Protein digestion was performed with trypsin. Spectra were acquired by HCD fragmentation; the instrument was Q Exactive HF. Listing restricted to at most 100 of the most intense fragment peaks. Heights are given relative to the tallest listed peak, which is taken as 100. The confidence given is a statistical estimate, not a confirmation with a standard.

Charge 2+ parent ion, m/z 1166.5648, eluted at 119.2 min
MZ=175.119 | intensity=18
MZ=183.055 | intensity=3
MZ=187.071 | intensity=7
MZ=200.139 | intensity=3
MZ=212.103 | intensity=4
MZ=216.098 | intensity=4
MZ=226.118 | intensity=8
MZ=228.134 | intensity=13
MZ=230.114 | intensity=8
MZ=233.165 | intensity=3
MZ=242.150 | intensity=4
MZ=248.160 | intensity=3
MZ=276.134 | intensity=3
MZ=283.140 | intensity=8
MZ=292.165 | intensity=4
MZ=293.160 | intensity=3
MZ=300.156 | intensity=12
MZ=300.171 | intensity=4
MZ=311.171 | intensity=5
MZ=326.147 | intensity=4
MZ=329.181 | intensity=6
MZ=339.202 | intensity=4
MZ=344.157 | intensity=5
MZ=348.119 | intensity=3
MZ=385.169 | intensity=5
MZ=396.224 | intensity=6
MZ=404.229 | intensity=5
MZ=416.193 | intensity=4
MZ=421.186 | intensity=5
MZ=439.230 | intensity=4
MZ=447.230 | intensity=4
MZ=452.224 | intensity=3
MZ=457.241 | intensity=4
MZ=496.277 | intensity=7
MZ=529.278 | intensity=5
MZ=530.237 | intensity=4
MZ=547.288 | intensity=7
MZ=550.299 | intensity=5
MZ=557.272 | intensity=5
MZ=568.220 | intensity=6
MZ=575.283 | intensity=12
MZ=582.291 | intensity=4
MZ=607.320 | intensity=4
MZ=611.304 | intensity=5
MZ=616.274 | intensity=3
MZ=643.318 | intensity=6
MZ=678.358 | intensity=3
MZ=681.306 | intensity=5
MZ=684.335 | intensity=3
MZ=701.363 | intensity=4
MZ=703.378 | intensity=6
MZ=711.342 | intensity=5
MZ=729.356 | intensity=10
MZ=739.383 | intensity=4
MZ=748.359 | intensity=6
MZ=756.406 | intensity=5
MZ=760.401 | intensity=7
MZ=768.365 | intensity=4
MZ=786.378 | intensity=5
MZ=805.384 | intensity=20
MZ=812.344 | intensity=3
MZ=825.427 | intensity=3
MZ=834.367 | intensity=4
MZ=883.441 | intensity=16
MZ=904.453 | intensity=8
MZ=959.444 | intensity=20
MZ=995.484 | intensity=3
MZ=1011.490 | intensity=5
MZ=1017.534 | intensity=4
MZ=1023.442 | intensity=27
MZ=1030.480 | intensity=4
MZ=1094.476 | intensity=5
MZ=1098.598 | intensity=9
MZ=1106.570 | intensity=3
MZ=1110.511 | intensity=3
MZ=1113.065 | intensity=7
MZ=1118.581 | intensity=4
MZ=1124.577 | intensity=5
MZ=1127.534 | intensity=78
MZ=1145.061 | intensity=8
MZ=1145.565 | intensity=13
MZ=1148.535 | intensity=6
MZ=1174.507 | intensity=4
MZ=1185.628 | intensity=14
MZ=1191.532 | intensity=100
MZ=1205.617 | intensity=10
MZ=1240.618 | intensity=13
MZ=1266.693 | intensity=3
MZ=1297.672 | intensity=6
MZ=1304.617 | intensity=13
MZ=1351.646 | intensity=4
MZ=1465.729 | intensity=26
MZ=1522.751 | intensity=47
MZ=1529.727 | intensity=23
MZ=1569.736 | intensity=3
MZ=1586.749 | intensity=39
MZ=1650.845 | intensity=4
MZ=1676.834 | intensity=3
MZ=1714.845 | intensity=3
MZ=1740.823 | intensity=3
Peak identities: 175.119: y1 +R | 421.186: y3 +MD | 568.220: y4 +M[Oxidation] | 681.306: y5 +L | 812.344: y6 +M | 1023.442: y8 +PN | 1094.476: y9 +A | 1191.532: y10 +P | 1304.617: y11 +L | 1529.727: y13 +PQ | 1586.749: y14 +G | 187.071: b2 +GE | 300.156: b3 +L | 575.283: b6 +FGA | 959.444: y8-CH4SO | 1030.480: y9-CH4SO | 1127.534: y10-CH4SO | 1174.507: y10-NH3 | 1240.618: y11-CH4SO | 1465.729: y13-CH4SO | 1522.751: y14-CH4SO | 1569.736: y14-NH3 | 1740.823: y15-NH3 | 557.272: b6-H2O | 729.356: b7-NH3 | 786.378: b8-NH3 | 1011.490: b10-NH3 | 1124.577: b11-NH3 | 547.288: a6 | 276.134: internal FGA | 283.140: internal GPQ | 339.202: internal PQL | 396.224: internal GPQL
Candidates:
1. GELFGAK[Carbamyl]GPQLPAPNMLM[Oxidation]MDR [85%]
2. something unlisted [15%]
Monoisotopic mass: 2331.1174 Da
Precursor mass error: -1.0 ppm
Intensity explained: 59%
Bonds covered: 14 of 20
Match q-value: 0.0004
Neutral mass: 2331.115 Da
Order not shown by the fragments: G1-E2, F4-A6, P9-Q10, P14-N15, M19-D20